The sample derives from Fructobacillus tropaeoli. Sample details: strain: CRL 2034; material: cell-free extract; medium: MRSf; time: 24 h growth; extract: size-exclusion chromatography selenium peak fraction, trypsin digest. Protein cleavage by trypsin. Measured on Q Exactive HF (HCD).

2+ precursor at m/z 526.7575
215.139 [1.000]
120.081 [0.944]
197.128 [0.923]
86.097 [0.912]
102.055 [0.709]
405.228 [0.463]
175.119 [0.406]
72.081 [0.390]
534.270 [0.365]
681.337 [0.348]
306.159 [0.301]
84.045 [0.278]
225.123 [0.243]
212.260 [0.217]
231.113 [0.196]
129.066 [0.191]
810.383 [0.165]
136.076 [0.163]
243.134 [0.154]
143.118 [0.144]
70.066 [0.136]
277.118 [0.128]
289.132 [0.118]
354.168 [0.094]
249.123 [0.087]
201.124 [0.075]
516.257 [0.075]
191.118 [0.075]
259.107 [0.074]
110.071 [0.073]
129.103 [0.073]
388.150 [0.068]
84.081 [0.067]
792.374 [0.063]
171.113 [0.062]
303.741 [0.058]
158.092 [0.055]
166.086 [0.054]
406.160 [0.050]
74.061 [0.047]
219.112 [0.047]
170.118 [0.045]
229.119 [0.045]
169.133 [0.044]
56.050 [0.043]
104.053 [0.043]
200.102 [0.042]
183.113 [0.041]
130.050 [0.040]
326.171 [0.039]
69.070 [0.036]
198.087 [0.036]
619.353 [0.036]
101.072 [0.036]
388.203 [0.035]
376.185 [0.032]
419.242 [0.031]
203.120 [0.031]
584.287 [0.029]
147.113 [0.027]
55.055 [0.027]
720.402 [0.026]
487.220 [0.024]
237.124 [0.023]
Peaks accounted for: immonium V at 72.081, immonium E-H2O at 84.045, immonium L/I at 86.097, a1+ at 102.055, immonium M at 104.053, immonium F at 120.081, y1-NH3+ at 158.092, y1+ at 175.119, int EV-CO at 201.124, a2+ at 215.139, b2-H2O+ at 225.123, int EV at 229.119, b2+ at 243.134, int EF-CO at 249.123, int EF-H2O at 259.107, int EF at 277.118, y2-NH3+ at 289.132, y2+ at 306.159, b3-H2O+ at 354.168, int FEV at 376.185, int EFE-H2O at 388.150, y3-NH3+ at 388.203, y3+ at 405.228, int EFE at 406.160, y4-H2O+ at 516.257, y4+ at 534.270, y5+ at 681.337, y6-H2O+ at 792.374, y6+ at 810.383
Assignment: EIEFEVMR
Est. probability: 0.99
Calculated monoisotopic mass: 1051.5008 Da
Precursor error: -0.4 ppm
Explained intensity: 71%
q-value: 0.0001
From protein: Carbamoyl phosphate synthase large chain (carB, A0ABM9MYW1)
Protein positions: 215-222
Organism: Fructobacillus tropaeoli
Observed mass: 1051.500 Da